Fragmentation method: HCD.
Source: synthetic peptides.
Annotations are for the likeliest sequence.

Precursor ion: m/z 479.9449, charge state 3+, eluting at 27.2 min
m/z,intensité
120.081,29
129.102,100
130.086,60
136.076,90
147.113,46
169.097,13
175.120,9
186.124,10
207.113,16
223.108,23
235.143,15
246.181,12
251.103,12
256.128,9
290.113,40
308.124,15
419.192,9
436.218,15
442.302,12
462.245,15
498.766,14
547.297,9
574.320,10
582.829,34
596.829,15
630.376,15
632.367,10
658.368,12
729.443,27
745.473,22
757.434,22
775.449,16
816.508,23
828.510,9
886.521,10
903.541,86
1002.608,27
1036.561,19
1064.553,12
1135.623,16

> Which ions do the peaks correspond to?
147.113 → y1 +K
246.181 → y2 +V
442.302 → y4 +PV
745.473 → y6 +FR
816.508 → y7 +A
903.541 → y8 +S
1002.608 → y9 +V
186.124 → b2 +KG
436.218 → b4 +SY
498.766 → b9²⁺
547.297 → b10²⁺ +P
596.829 → b11²⁺ +V
129.102 → y1-H2O
130.086 → y1-NH3
886.521 → y8-NH3
169.097 → b2-NH3
256.128 → b3-NH3
419.192 → b4-NH3
223.108 → internal-SY-CO
251.103 → internal-SY
290.113 → internal-GSY-H2O
308.124 → internal-GSY
462.245 → internal-SAFR
120.081 → imm F
136.076 → imm Y

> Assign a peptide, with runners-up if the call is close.
KGSYVSAFRPVVK (confidence 99%)